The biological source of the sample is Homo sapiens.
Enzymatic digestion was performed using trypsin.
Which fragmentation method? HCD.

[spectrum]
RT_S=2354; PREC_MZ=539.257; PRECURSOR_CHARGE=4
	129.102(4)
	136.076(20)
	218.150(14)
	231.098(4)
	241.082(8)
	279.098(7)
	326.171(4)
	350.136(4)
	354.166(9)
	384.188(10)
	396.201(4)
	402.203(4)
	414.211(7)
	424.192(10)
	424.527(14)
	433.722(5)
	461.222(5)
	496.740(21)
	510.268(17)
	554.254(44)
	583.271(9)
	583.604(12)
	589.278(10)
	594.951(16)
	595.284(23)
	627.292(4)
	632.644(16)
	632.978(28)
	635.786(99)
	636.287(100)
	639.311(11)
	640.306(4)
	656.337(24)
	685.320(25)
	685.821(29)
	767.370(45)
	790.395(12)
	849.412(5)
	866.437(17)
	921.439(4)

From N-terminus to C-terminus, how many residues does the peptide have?
18 residues in total.

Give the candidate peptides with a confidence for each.
EELREQVYDAMGEKEEAK (prob. 99%)

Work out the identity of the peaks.
218.150 [y2], 790.395 [y7], 921.439 [y8], 461.222 [y8(2+)], 496.740 [y9(2+)], 554.254 [y10(2+)], 635.786 [y11(2+)], 424.192 [y11(3+)], 685.320 [y12(2+)], 594.951 [y15(3+)], 632.644 [y16(3+)], 129.102 [y1-H2O], 241.082 [b2-H2O], 354.166 [b3-H2O], 510.268 [b4-H2O], 639.311 [b5-H2O], 767.370 [b6-H2O], 384.188 [b6-H2O(2+)], 866.437 [b7-H2O], 433.722 [b7-H2O(2+)], 231.098 [a2], 279.098 [int YD], 350.136 [int YDA], 396.201 [int REQ-H2O], 414.211 [int REQ], 136.076 [Y immonium], 424.527 [y11(3+) iso1], 595.284 [y15(3+) iso1], 632.978 [y16(3+) iso1], 636.287 [y11(2+) iso1], 685.821 [y12(2+) iso1]